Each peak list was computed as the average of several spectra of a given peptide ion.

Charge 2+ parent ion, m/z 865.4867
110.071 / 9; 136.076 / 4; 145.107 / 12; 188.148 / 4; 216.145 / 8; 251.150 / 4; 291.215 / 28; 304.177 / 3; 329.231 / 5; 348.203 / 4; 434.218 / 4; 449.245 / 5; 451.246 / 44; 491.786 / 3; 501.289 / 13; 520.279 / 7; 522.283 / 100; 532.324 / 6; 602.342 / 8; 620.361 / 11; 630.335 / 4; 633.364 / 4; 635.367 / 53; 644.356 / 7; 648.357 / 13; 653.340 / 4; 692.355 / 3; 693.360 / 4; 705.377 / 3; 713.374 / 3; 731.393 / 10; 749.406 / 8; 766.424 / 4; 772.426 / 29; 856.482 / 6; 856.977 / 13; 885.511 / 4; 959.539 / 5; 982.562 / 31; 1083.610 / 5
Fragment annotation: y1 = 291.215, y2 = 451.246, y3 = 522.283, y4 = 635.367, y5 = 772.426, y6 = 885.511, y7 = 982.562, y7++ = 491.786, y8 = 1083.610, y10++ = 644.356, b1 = 216.145, b2 = 329.231, y2-NH3 = 434.218, y12-NH3++ = 749.406, b5-NH3 = 630.335, parent-H2O++ = 856.482, parent-NH3++ = 856.977, int LH = 251.150, int PLH = 348.203, int TPLH = 449.245, int PLHIA = 532.324, int PLHIAC[+57.0215] = 692.355, imm H = 110.071, intact tag = 145.107
Peptide matches:
1. [+144.1021]-ALNGFTPLHIAC[+57.0215]K[+144.1021] [0.99]
Mods: an iTRAQ 4-plex tag on the N-terminus, carbamidomethylation on C12 and an iTRAQ 4-plex tag on K13; Intensity explained: 79%; Bond coverage: 11 of 12; Residues whose order the peaks leave open: G4-F5

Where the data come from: The analysed material came from Plasmodium falciparum. The spectra were recorded with HCD fragmentation.